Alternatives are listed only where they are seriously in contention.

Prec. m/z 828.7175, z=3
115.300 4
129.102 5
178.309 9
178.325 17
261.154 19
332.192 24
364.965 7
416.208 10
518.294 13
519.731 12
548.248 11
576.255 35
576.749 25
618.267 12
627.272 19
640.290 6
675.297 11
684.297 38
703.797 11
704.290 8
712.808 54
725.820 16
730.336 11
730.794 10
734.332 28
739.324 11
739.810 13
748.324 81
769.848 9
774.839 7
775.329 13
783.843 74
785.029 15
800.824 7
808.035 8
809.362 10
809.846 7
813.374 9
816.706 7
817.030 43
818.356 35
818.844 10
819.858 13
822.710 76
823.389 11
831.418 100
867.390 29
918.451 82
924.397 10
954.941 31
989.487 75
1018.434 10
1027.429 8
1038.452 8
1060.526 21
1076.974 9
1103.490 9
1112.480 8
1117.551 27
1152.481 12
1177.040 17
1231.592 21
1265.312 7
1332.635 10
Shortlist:
1. MGGSSRPGHGNGGTNGAASPSESVAGGK (prob. 99%)
Modified residues: none | Chemical formula: C97H158N36O39S | Monoisotopic mass: 2483.1208 Da | Intensity explained: 84% | Bonds covered: 18 of 27 | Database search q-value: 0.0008 | Precursor neutral mass: 2483.131 Da | Order not fixed by the main ion series: G2-R6, P7-G8, P20-E22, G26-K28
Peak labels: y1-H2O (129.10), y3 (261.15), y4 (332.19), y9++ (416.21), y6 (518.29), b11++ (519.73), b12++ (548.25), b6 (576.26), b13++ (576.75), b14-H2O++ (618.27), b14++ (627.27), b15-H2O++ (675.30), b15++ (684.30), b16-H2O++ (703.80), b16-NH3++ (704.29), b16++ (712.81), b8 (730.34), b17-H2O++ (739.32), b17-NH3++ (739.81), b17++ (748.32), b18-H2O++ (774.84), b18-NH3++ (775.33), b18++ (783.84), y27+++ (785.03), y19++ (809.36), b19-H2O++ (818.36), b19-NH3++ (818.84), precursor-H2O+++ (822.71), y9 (831.42), b9 (867.39), y10 (918.45), b10 (924.40), y22++ (954.94), y11 (989.49), b23-H2O++ (1018.43), b23++ (1027.43), b11 (1038.45), y12 (1060.53), b24++ (1076.97), b25-H2O++ (1103.49), b25++ (1112.48), y13 (1117.55), b13 (1152.48), y27++ (1177.04), y14 (1231.59), y15 (1332.64)

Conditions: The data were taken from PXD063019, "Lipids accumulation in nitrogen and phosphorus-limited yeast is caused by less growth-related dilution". Species in the dataset: Yarrowia lipolytica and Rhodotorula toruloides. Sample details: strain: IFO0880; material: cells; method: label-free data-dependent acquisition, Orbitrap Fusion Lumos. Digestion was done with trypsin. Fragmentation method: HCD.